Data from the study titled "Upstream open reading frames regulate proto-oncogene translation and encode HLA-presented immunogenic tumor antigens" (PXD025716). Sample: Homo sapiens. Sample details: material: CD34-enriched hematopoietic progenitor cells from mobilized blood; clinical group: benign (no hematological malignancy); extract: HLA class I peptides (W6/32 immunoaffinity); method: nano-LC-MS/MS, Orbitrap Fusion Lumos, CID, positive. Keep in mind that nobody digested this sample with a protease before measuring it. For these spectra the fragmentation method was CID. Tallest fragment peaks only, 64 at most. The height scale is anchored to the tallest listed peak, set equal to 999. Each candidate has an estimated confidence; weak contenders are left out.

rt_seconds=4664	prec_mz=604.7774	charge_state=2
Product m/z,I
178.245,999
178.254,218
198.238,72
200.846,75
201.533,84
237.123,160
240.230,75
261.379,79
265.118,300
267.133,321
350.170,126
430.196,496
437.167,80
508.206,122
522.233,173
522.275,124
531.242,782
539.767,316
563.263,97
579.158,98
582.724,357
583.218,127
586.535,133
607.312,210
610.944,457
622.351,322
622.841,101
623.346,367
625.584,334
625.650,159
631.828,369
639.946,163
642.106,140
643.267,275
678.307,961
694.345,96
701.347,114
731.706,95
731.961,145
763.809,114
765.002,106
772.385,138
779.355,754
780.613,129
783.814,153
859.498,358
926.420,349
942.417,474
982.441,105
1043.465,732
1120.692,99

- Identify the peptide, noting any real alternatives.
  TYGDAGLTYTF
Estimated confidence: very high, 99%
Runners-up: none close

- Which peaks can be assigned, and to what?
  {"b7": 678.31, "y4": 531.24, "b8": 779.36, "b10": 1043.47, "y3": 430.20, "b9": 942.42, "y9-18": 926.42, "y2": 267.13, "b2": 265.12, "a2": 237.12, "y7": 772.39, "b5": 508.21, "y6": 701.35, "b4": 437.17}

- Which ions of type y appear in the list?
  y2, y3, y4, y6 and y7.

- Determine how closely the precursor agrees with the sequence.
  The error is +0.4 ppm, given a calculated m/z of 604.7771.

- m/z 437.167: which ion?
  Ion b4 is the peak at m/z 437.167: the first 4 residues (TYGD), charge 1+.